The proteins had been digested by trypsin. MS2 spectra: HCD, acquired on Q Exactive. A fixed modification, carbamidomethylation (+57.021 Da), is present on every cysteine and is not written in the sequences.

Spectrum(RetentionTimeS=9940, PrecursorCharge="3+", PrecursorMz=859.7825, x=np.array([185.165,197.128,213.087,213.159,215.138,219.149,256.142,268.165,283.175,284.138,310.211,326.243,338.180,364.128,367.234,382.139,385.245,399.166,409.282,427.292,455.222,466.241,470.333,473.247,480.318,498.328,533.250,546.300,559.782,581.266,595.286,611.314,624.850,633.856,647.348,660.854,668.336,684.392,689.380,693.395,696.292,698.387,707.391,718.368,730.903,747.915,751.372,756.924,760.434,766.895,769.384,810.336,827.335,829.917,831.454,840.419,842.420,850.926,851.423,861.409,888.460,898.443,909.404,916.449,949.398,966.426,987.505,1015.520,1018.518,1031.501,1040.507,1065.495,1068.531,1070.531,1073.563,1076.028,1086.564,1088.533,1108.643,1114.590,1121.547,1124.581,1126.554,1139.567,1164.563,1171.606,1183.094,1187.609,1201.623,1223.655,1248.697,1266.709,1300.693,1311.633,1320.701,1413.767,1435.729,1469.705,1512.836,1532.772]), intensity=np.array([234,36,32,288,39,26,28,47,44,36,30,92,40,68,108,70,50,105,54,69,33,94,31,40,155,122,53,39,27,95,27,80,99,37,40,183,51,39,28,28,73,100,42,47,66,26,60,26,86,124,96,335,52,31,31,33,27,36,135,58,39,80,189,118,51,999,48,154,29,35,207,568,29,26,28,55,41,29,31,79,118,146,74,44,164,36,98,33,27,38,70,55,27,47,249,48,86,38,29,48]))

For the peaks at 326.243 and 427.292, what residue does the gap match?
The peaks are 101.049 apart, matching threonine (T) with residue mass 101.048.

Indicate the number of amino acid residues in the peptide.
25 residues long.

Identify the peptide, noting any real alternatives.
VILTAPGKGDGVGTFVVGVNDDQYR [almost certain]

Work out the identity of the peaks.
[(966.426, "y8"), (1065.495, "y9"), (810.336, "y6"), (213.159, "b2"), (185.165, "a2"), (1040.507, "y20(2+)"), (909.404, "y7"), (1164.563, "y10"), (480.318, "b5-18"), (498.328, "b5"), (698.387, "b15-18(2+)"), (624.850, "b14-18(2+)"), (1183.094, "y23(2+)"), (581.266, "y4"), (466.241, "y3"), (326.243, "b3"), (1126.554, "y22(2+)"), (696.292, "y5"), (1248.697, "b14-18"), (427.292, "b4"), (751.372, "y22(3+)"), (1076.028, "y21(2+)"), (1266.709, "b14"), (409.282, "b4-18"), (533.250, "y9(2+)"), (949.398, "y8-17"), (1413.767, "b15"), (1311.633, "y11"), (283.175, "internal-PGK"), (707.391, "b15(2+)"), (338.180, "y2"), (215.138, "internal-LT"), (1469.705, "y13"), (633.856, "b14(2+)"), (197.128, "internal-LT-18"), (1031.501, "y20-18(2+)"), (455.222, "internal-PGKGD"), (470.333, "a5"), (1108.643, "b12"), (1512.836, "b16"), (747.915, "b16-18(2+)"), (756.924, "b16(2+)")]